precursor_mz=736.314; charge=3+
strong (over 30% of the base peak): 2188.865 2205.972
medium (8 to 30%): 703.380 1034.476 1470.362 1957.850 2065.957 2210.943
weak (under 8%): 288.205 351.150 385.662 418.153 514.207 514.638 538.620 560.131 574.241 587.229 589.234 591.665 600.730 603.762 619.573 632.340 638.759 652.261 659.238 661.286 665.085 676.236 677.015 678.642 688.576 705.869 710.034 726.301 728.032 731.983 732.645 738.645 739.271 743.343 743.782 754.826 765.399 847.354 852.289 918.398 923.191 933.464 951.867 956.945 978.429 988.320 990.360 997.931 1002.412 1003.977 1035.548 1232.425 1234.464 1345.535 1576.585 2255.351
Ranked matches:
1. GKPAC[Carbamidomethyl]WGEDGDEDSAQDTLR (prob. 90%)
Calculated mass: 2205.9233 Da
Explained intensity: 15%
Backbone bonds with an ion: 7 of 19
Stretches of unproven order: G1-C5, W6-E8, G10-D11, E12-S14, Q16-T18, L19-R20
Fragment assignments:
288.21: y_2+
587.23: b_11++
603.76: y_11++
632.34: y_5+
652.26: y_12-H2O++
661.29: y_12++
703.38: y_6+
743.78: b_14-H2O++
847.35: y_15++
951.87: b_18-NH3++
1002.41: y_18-H2O++
1034.48: y_9+

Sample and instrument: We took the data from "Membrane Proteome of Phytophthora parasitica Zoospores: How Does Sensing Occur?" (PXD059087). The sample comes from Phytophthora nicotianae. The study asks which membrane proteins of Phytophthora parasitica zoospores could mediate environmental sensing, and whether they are polarized between flagella and cell body. Flagella and cell bodies were separated by vortexing, enriched for membrane proteins, gel-fractionated into bands and analysed by label-free LC-MS/MS in four biological replicates per fraction. Proteolysis: trypsin. Which instrument? timsTOF Pro.